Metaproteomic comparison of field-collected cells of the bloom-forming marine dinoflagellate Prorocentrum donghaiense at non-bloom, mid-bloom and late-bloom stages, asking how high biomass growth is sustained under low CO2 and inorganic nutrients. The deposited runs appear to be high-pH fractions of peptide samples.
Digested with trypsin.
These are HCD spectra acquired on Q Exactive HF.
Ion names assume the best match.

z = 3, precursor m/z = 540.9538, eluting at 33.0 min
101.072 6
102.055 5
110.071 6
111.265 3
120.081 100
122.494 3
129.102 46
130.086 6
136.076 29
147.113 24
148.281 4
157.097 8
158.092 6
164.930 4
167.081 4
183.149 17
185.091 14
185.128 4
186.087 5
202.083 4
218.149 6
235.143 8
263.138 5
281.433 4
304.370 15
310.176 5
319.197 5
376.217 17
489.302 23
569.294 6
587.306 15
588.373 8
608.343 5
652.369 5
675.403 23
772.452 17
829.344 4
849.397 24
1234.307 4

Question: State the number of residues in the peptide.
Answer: Peptide length = 15 residues.

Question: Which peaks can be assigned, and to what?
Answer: 147.113 y1 | 218.149 y2 | 319.197 y3 | 376.217 y4 | 489.302 y5 | 588.373 y6 | 675.403 y7 | 772.452 y8 | 587.306 b5 | 849.397 b7 | 129.102 y1-18 | 130.086 y1-17 | 569.294 b5-18 | 157.097 int(PS-28) | 167.081 int(PS-18) | 185.091 int(PS) | 102.055 Imm-E | 120.081 Imm-F

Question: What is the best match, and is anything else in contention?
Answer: KLDETFDPSVLGTAK
Match confidence: firm

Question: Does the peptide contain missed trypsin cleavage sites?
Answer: 1 missed, following K1.

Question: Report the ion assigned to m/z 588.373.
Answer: The ion y6 accounts for m/z 588.373: the last 6 residues (VLGTAK), charge 1+.

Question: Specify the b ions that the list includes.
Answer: b5 and b7.